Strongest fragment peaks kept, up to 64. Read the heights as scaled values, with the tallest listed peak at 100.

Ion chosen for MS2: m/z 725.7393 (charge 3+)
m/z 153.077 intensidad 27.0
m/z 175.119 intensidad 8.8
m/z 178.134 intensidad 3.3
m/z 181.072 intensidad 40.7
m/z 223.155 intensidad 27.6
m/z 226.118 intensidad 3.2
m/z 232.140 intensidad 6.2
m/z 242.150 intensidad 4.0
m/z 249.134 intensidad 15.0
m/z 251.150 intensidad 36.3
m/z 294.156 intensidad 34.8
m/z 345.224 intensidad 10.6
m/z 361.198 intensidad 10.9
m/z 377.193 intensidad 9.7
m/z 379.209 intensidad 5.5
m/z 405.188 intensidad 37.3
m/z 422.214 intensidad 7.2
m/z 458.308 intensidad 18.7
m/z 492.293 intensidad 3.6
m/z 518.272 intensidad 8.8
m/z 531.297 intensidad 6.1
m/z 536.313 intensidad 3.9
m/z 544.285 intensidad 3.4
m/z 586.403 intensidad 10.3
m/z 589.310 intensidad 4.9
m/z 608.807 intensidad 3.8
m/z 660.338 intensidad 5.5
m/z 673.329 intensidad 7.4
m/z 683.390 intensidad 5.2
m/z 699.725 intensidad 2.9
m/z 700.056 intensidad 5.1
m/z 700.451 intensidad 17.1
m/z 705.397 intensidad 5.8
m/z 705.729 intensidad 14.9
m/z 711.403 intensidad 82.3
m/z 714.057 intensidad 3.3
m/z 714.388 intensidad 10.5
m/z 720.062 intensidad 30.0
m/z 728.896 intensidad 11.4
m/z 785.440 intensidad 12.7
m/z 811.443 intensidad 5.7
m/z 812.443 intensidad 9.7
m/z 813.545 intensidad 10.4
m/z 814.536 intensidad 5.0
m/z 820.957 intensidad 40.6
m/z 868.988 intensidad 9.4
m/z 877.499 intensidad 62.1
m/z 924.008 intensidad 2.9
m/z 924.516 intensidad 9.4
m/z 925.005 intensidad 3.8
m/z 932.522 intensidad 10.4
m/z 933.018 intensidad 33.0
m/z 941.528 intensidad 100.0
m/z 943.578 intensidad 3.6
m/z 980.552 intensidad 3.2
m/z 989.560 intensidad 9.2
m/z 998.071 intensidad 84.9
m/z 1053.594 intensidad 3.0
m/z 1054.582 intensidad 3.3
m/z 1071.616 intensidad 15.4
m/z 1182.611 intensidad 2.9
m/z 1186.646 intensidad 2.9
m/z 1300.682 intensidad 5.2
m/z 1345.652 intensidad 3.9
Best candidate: (carb)-HLQLAIRNDEELNKLLGR
Posterior probability: 0.80
Neutral mass: 2174.196 Da
Identified fragments: {"a1+": 153.077, "y1+": 175.119, "b1+": 181.072, "y2+": 232.140, "LQ internal": 242.150, "b2+": 294.156, "y3+": 345.224, "b3-NH3+": 405.188, "b3+": 422.214, "y4+": 458.308, "b4-NH3+": 518.272, "y9++": 536.313, "b9-NH3++": 544.285, "y5+": 586.403, "b5-NH3+": 589.310, "b10-NH3++": 608.807, "b11-NH3++": 673.329, "y6+": 700.451, "p-NH3+++": 720.062, "y12++": 728.896, "y13++": 785.440, "y14-NH3++": 812.443, "y14++": 820.957, "y15-NH3++": 868.988, "y15++": 877.499, "y16-H2O++": 932.522, "y16-NH3++": 933.018, "y16++": 941.528, "b8+": 989.560, "y17++": 998.071, "y9-NH3+": 1054.582, "y9+": 1071.616, "y10+": 1186.646, "y11+": 1300.682, "b11-NH3+": 1345.652}

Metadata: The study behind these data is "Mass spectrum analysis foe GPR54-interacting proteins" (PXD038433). Taxon: Mus musculus. Experimental condition: strain: RAW264.7; material: macrophage cell line whole-cell lysate; time: 20 minutes; extract: anti-Gpr54 immunoprecipitation, on-bead tryptic digest. Digestion enzyme: trypsin. The mass spectrometer used was Q Exactive, with HCD as the fragmentation method.